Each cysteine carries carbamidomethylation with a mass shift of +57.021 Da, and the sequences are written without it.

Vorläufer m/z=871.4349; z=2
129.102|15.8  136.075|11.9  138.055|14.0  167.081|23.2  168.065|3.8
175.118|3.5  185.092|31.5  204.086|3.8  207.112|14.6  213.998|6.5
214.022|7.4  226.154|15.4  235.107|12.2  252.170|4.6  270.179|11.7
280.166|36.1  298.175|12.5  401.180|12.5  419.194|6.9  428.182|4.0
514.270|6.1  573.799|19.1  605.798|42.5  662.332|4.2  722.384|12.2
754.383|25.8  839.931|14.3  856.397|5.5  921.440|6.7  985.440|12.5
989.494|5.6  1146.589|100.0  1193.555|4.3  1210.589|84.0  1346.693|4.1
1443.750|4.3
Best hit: YAPSIPKENFTAM(ox)TR 90%
Modifications: oxidation on M13 | Calculated mass: 1740.8505 Da | Precursor error: +2.7 ppm | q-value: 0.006 | Precursor neutral mass: 1740.855 Da | Order taken from the database: Y1-A2, P3-S4, P6-K7, N9-T14
Fragment matches: {"175.118": "y1", "856.397": "y7", "985.440": "y8", "1210.589": "y10", "605.798": "y10++", "662.332": "y11++", "754.383": "y13++", "235.107": "b2", "419.194": "b4", "921.440": "y8-CH4SO", "1146.589": "y10-CH4SO", "1193.555": "y10-NH3", "573.799": "y10-CH4SO++", "1443.750": "y13-CH4SO", "722.384": "y13-CH4SO++", "401.180": "b4-H2O", "514.270": "b5-H2O", "207.112": "a2", "167.081": "PS-H2O internal", "185.092": "PS internal", "226.154": "PK internal", "280.166": "PSI-H2O internal", "298.175": "PSI internal", "136.075": "imm(Y)"}

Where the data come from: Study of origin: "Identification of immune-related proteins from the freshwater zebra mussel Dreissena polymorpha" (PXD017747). This one is from Dreissena polymorpha. The digesting enzyme was trypsin. The mass spectrometer was Q Exactive HF.